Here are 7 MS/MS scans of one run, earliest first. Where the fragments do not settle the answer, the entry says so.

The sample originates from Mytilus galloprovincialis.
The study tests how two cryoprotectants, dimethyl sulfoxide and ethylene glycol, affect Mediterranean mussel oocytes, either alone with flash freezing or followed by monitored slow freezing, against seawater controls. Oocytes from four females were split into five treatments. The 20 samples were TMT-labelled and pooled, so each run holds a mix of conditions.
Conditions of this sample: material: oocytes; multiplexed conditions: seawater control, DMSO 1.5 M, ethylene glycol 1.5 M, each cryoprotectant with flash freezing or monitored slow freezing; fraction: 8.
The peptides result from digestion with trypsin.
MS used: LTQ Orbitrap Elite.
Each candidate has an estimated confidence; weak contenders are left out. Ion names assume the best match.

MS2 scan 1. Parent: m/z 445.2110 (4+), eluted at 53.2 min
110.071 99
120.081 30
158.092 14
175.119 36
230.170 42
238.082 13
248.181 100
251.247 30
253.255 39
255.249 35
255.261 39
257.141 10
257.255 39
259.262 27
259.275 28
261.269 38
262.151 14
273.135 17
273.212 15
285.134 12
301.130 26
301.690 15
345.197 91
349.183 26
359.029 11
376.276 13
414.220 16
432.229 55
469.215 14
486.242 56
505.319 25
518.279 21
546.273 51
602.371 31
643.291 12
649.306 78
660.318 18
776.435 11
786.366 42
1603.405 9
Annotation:
mz,ion
175.12,y1 +R
262.15,y2 +S
349.18,y3 +S
486.24,y4 +H
649.31,y5 +Y
786.37,y6 +H
345.20,b1 +[TMT6plex]-N[Deamidated]
432.23,b2 +S
546.27,b3 +N
660.32,b4 +N
158.09,y1-NH3
469.22,y4-NH3
414.22,b2-H2O
643.29,b4-NH3
518.28,a3
257.14,internal FH-CO
273.14,internal HY-CO
285.13,internal FH
301.13,internal HY
110.07,immonium H
120.08,immonium F
230.17,intact tag
Putative peptide: [TMT6plex]-N[Deamidated]SNNANFHYHSSR
P(correct): 99%
Cleavages seen: 10 of 12 | Species: Mytilus galloprovincialis | Measured neutral mass: 1776.815 Da

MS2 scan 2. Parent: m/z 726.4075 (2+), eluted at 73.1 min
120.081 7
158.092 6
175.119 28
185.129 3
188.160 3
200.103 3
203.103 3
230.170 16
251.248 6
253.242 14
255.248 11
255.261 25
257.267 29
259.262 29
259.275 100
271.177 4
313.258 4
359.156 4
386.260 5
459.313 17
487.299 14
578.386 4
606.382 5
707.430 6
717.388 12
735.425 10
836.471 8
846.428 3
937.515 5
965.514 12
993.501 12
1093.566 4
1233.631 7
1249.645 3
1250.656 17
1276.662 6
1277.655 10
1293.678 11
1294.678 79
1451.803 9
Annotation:
mz,ion
175.12,y1 +R
487.30,y4 +QAL
717.39,y6 +TE
846.43,y7 +E
993.50,y8 +F
459.31,b2 +TK[TMT6plex]
606.38,b3 +F
735.43,b4 +E
836.47,b5 +T
965.51,b6 +E
1093.57,b7 +Q
158.09,y1-NH3
271.18,y2-NH3
578.39,a3
707.43,a4
937.52,a6
1451.80,prec
359.16,internal TEQ
120.08,immonium F
230.17,intact tag
Putative peptide: TK[TMT6plex]FETEQALR
P(correct): 99%
Cleavages seen: 7 of 9 | Species: Homo sapiens | Measured neutral mass: 1450.800 Da

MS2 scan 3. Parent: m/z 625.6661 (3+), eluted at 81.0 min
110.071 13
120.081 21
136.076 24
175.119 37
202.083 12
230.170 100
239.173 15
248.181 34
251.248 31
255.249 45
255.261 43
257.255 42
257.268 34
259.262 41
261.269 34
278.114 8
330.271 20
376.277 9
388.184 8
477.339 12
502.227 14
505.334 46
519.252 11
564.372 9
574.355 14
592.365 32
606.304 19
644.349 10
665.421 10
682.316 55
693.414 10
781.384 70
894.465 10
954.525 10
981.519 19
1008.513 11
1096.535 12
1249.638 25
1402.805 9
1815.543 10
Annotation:
mz,ion
175.12,y1 +R
519.25,y4 +NTE
682.32,y5 +Y
781.38,y6 +V
894.47,y7 +I
1008.51,y8 +N
505.33,b2 +K[TMT6plex]F
592.37,b3 +S
693.41,b4 +T
981.52,b7 +SSN
388.18,y3-NH3
502.23,y4-NH3
574.36,b3-H2O
330.27,a1
477.34,a2
564.37,a3
665.42,a4
202.08,internal SN
278.11,internal YN
120.08,immonium F
136.08,immonium Y
230.17,intact tag
Putative peptide: K[TMT6plex]FSTSSNIVYNTER
P(correct): 95%
Cleavages seen: 9 of 13 | Measured neutral mass: 1873.976 Da

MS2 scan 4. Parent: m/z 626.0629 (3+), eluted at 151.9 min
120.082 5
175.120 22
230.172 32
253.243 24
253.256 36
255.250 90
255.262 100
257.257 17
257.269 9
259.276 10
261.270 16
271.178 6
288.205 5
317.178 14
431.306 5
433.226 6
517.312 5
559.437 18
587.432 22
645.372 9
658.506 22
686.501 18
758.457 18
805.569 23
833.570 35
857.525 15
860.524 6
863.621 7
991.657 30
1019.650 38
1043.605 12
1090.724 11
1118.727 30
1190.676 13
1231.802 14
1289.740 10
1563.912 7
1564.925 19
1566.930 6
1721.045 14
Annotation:
mz,ion
175.12,y1 +R
288.21,y2 +L
517.31,y4 +QT
645.37,y5 +Q
758.46,y6 +L
857.53,y7 +V
1043.61,y8 +W
1190.68,y9 +F
1289.74,y10 +V
587.43,b1 +[TMT6plex]-K[TMT6plex]
686.50,b2 +V
833.57,b3 +F
1019.65,b4 +W
1118.73,b5 +V
1231.80,b6 +L
271.18,y2-NH3
559.44,a1
658.51,a2
805.57,a3
991.66,a4
1090.72,a5
433.23,internal VFW
120.08,immonium F
230.17,intact tag
Putative peptide: [TMT6plex]-K[TMT6plex]VFWVLQQTLR
P(correct): 99%
Cleavages seen: 9 of 10 | Measured neutral mass: 1875.167 Da | Peptide ends: one end was not made by the enzyme

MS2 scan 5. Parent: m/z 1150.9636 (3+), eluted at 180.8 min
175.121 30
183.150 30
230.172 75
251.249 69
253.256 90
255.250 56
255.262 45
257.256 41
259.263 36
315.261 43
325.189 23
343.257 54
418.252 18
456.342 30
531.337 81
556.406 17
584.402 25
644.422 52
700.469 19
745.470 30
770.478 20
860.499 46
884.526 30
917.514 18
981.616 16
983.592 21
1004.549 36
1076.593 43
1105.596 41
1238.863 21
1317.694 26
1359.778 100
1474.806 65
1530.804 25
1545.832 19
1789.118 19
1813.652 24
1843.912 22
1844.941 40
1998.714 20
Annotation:
mz,ion
175.12,y1 +R
700.47,y4 +PAK[TMT6plex]
1076.59,y8
1359.78,y11 +GLI
1474.81,y12 +N[Deamidated]
1545.83,y13 +A
418.25,b2 +[TMT6plex]-ST
531.34,b3 +L
644.42,b4 +I
745.47,b5 +T
860.50,b6 +D
917.51,b7 +G
1004.55,b8 +S
1105.60,b9 +T
325.19,internal PIN
230.17,intact tag
Putative peptide: [TMT6plex]-STLITDGSTPINLFNTAN[Deamidated]GLIGGMMPAK[TMT6plex]R as its M+1 isotope
P(correct): 90%
Cleavages seen: 14 of 28 | Measured neutral mass: 3449.869 Da (M+1 peak)

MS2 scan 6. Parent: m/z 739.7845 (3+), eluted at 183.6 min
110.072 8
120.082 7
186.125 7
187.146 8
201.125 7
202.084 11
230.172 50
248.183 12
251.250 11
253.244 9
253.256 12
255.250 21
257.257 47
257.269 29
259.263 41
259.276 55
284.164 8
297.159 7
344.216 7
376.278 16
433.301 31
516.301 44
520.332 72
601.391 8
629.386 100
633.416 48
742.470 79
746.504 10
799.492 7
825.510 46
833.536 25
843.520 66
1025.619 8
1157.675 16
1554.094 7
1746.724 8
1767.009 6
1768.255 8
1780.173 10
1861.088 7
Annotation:
mz,ion
376.28,y1 +K[TMT6plex]
433.30,y2 +G
520.33,y3 +S
633.42,y4 +I
746.50,y5 +L
833.54,y6 +S
344.22,b1 +[TMT6plex]-N
516.30,b3 +TA
629.39,b4 +L
742.47,b5 +L
843.52,b6 +T
1157.68,b9 +LSN
825.51,b6-H2O
1025.62,b8-H2O
601.39,a4
201.13,internal LS
202.08,internal SN
230.17,intact tag
Putative peptide: [TMT6plex]-NTALLTLSNVQSLISGK[TMT6plex]
P(correct): 75%
Measured neutral mass: 2216.332 Da

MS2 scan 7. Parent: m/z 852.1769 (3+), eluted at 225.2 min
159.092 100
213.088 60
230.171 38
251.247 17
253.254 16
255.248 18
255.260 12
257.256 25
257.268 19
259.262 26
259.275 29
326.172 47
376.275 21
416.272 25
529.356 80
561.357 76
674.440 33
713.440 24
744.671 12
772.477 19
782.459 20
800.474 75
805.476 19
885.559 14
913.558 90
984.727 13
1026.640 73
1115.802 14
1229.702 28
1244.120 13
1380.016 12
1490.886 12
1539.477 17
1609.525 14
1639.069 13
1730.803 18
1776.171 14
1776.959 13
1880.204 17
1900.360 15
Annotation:
mz,ion
376.28,y1 +K[TMT6plex]
561.36,y3 +GQ
674.44,y4 +L
416.27,b2 +[TMT6plex]-VS
529.36,b3 +L
713.44,b5 +PS
800.47,b6 +S
782.46,b6-H2O
772.48,a6
326.17,internal IPD
159.09,immonium W
230.17,intact tag
Putative peptide: [TMT6plex]-VSLPSSEIWIPDIVLLGQK[TMT6plex] as its M+2 isotope
P(correct): 80%
Other candidates: [TMT6plex]-VSLPSSIEWIPDIVLLGQK[TMT6plex] as its M+2 isotope [5%]
The order of two neighbouring residues is in doubt.
Measured neutral mass: 2553.509 Da (M+2 peak)